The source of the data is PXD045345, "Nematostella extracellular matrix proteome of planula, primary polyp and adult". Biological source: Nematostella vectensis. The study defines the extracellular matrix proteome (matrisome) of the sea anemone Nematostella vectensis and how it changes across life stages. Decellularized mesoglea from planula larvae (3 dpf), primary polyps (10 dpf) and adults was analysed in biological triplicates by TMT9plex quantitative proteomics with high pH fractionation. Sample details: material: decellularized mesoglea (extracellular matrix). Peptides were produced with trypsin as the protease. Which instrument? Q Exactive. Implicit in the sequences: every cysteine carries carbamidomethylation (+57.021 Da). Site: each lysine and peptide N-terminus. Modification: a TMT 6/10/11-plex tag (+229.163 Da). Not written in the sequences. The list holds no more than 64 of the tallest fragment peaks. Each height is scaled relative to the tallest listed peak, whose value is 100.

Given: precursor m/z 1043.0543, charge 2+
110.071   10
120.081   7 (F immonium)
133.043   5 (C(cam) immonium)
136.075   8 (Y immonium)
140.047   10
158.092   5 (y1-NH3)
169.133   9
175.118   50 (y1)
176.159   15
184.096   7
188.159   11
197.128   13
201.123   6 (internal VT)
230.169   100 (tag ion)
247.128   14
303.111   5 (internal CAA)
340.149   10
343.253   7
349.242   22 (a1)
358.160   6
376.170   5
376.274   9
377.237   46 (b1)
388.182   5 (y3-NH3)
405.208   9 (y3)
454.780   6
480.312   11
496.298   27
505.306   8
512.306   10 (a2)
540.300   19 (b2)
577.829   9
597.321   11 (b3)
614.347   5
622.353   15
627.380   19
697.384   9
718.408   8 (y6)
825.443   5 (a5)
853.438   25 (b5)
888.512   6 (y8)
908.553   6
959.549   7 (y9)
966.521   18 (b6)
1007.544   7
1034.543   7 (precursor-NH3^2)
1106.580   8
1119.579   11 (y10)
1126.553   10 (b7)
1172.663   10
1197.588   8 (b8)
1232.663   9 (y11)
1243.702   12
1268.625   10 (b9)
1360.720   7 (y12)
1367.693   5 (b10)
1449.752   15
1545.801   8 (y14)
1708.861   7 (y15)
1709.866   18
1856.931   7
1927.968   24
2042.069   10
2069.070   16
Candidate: FYGQQLCAAVTLVTER 99%
Mods: only the fixed ones
Molecular formula: C90[13C]4H150N23[15N]O27S
Explained intensity: 55%
Cleavages seen: 12 of 15
From protein: Uncharacterized protein (NEMVEDRAFT_v1g246553, A7SPD0)
Location: 77-92
Species: Nematostella vectensis